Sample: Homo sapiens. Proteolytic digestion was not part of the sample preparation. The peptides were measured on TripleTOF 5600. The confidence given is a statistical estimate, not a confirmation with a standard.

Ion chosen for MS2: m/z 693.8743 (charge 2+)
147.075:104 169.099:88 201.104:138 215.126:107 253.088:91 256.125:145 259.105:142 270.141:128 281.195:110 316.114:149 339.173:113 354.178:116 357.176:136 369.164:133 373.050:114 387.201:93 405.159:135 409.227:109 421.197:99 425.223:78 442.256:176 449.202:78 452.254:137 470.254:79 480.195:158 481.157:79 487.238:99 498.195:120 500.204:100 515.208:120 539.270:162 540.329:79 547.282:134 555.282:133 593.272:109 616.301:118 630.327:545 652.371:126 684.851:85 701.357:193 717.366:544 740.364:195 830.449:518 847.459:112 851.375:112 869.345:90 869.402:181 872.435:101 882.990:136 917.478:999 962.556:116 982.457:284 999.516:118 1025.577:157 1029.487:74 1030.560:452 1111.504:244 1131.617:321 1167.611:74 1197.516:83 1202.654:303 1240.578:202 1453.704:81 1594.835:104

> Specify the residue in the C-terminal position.
Threonine, written T.

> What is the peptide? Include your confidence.
SPATLSLSPGERAT
Estimated probability: 99%

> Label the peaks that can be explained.
| m/z | ion |
|---|---|
| 169.099 | int. PA |
| 256.125 | b3 |
| 339.173 | b4-H2O |
| 357.176 | b4 |
| 452.254 | b5-H2O |
| 470.254 | b5 |
| 630.327 | y6 |
| 652.371 | b7-H2O |
| 684.851 | parent-H2O++ |
| 717.366 | y7 |
| 830.449 | y8 |
| 917.478 | y9 |
| 1030.560 | y10 |
| 1131.617 | y11 |
| 1202.654 | y12 |

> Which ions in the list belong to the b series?
b3, b4 and b5.

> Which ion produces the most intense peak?
The annotation at m/z 917.478 is y9, which stands for the last 9 residues (SLSPGERAT), charge 1+.

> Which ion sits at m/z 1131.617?
You are looking at y11 at m/z 1131.617, which corresponds to the last 11 residues (TLSLSPGERAT), charge 1+.